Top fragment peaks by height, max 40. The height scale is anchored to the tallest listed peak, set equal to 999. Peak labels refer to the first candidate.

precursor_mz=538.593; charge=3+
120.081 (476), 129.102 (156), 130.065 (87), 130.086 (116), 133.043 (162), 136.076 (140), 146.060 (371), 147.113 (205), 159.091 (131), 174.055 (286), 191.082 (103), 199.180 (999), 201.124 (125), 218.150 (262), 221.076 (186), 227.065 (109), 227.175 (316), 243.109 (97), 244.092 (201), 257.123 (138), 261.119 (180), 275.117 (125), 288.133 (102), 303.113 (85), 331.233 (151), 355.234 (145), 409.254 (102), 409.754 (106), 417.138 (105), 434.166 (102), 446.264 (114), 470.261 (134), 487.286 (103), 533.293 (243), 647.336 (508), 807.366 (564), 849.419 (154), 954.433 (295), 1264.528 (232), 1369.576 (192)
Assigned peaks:
  147.113 y1+ +K
  218.150 y2+ +A
  331.233 y3+ +I
  446.264 y4+ +D
  533.293 y5+ +S
  647.336 y6+ +N
  807.366 y7+ +C(cam)
  954.433 y8+ +F
  227.175 b2+ +LI
  355.234 b3+ +Q
  470.261 b4+ +D
  129.102 y1-H2O+
  130.086 y1-NH3+
  201.124 y2-NH3+
  1369.576 y11-H2O+
  199.180 a2+
  244.092 QD internal
  434.166 QDW(kyn) internal
  120.081 imm F
  133.043 imm C(cam)
  159.091 imm W
Peptide matches: {"LIQDW(kyn)FC(cam)NSDIAK": "90%"}
Formula: C71H108N18O23S; Calculated mass: 1612.7555 Da; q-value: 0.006; Neutral mass: 1612.757 Da; Residues the ladder does not order: none

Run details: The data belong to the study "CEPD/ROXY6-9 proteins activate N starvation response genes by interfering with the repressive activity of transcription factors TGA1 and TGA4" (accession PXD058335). In terms of species, the sample is from Arabidopsis thaliana. Sample conditions: strain: Col-0; material: root; treatment: biotin 150 µM, 1 h; extract: streptavidin pull-down of biotinylated proteins. Proteins were subjected to digestion with trypsin. The instrument in this experiment was Q Exactive HF. Fragment peaks have been charge-reduced to 1+ wherever their charge could be determined.